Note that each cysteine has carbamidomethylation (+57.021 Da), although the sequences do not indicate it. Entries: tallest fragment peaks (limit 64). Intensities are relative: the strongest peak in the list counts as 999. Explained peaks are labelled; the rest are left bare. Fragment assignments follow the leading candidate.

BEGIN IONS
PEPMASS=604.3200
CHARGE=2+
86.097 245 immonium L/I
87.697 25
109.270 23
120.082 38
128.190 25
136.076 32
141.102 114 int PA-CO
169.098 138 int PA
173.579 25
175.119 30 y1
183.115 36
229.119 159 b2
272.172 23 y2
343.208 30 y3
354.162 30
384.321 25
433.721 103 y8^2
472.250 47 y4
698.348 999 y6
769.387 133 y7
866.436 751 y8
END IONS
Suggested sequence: LDLPAPEEAPR
Confidence: secure, 99%
Formula: C53H86N14O18 | Calculated monoisotopic mass: 1206.6245 Da | Bonds covered: 8 of 10 | From protein: Heat shock protein Hsp88 (BJF96_g2480, A0A2J8CB36) | Protein positions: 185-195 | Taxon: Verticillium dahliae | Precursor neutral mass: 1206.625 Da

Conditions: Organism of origin: Verticillium dahliae JR2. The sample: strain: JR2; material: mycelium; medium: potato dextrose medium; time: 72 h growth; extract: GFP-Trap affinity pull-down. Enzymatic digestion was performed using trypsin. Spectra were acquired on Q Exactive HF. Charge deconvolution was applied to those fragments whose charge was readable.